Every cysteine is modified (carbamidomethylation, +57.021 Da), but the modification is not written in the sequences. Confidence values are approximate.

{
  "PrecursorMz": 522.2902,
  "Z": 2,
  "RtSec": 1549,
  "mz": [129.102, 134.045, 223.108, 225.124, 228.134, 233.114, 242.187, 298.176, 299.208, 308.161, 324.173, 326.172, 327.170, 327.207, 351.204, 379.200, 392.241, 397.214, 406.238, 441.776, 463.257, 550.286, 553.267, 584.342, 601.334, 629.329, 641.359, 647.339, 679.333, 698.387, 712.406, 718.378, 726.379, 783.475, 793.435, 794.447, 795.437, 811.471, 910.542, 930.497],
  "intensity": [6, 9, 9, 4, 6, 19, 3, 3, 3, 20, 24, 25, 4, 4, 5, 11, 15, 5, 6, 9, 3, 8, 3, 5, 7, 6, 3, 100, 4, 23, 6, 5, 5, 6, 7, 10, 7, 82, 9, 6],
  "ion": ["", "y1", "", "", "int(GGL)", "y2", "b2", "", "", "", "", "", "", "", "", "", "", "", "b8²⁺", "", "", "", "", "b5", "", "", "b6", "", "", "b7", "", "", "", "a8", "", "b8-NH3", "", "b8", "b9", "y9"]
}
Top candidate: IKENVGGLVD
Confidence in the match: almost certain, 99%
Could also be: none found
Modifications: none
Chemical formula: C45H78N12O16
Calculated monoisotopic mass: 1042.5659 Da
Precursor mass error: -0.0 ppm
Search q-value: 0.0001
Protein: Protein-export membrane protein SecF (secF, A0A0D8FY72)
Protein positions: 250-259
Neutral mass: 1042.566 Da
Cleavage: one end was not made by the enzyme
Residues the ladder does not order: E3-V5

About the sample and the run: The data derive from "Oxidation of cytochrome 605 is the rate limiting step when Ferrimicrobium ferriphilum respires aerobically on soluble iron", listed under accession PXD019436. The sample was prepared from Ferrimicrobium acidiphilum DSM 19497. Experimental condition: strain: DSM 19497; material: cells. Cleaved with trypsin. Fragmentation was carried out by HCD, with Orbitrap Fusion as the instrument.